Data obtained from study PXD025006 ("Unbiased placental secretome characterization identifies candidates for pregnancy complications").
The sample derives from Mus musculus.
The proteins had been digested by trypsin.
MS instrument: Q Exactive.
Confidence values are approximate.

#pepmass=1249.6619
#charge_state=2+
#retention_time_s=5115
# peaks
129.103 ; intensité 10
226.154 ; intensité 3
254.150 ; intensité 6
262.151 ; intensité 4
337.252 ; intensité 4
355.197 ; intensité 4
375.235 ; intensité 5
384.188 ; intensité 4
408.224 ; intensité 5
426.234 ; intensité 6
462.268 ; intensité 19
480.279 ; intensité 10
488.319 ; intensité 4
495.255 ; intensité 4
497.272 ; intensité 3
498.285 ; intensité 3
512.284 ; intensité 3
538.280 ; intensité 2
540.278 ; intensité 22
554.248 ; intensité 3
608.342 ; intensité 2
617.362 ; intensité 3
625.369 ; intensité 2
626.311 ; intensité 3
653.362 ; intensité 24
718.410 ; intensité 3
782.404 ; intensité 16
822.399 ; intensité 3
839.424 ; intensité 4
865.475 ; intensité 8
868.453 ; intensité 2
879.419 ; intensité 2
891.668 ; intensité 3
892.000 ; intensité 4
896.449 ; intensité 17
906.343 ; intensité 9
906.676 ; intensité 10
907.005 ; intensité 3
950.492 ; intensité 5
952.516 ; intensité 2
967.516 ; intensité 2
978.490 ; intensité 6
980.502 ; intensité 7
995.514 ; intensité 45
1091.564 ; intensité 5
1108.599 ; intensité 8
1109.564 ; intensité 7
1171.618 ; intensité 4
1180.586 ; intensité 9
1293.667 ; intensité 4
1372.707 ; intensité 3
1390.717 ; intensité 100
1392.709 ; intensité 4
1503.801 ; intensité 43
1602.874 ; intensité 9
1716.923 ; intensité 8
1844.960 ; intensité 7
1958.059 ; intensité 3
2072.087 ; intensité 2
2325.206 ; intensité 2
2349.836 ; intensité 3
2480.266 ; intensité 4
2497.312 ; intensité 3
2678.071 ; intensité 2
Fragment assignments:
mz,ion
1390.717,y12
995.514,b9
1503.801,y13
653.362,b6
540.278,b5
896.449,b8
782.404,b7
129.103,a1
1602.874,y14
1180.586,y10
1108.599,b10
865.475,y7
1716.923,y15
980.502,y8
426.234,b4
978.490,b9-NH3
254.150,b2
408.224,b4-H2O
375.235,y3
1091.564,b10-NH3
355.197,b3
384.188,int PTAN
488.319,y4
1293.667,y11
262.151,y2
1171.618,y21²⁺
1372.707,y12-H2O
497.272,int PTANL
512.284,a5
626.311,int PTANLE
718.410,y6
226.154,a2
617.362,y5
2325.206,y21-NH3
625.369,a6
967.516,a9
868.453,a8
879.419,b8-NH3
Best hit: [+57.0215]-VPTANLENVLPLAEDFTEILSR, probability 0.90
Mods: carbamidomethylation on the N-terminus
Precursor mass error: +1.1 ppm
Backbone bonds with an ion: 19 of 21
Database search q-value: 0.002
Taxon: Mus musculus
Precursor neutral mass: 2497.309 Da
Order not fixed by the main ion series: A13-E14, S21-R22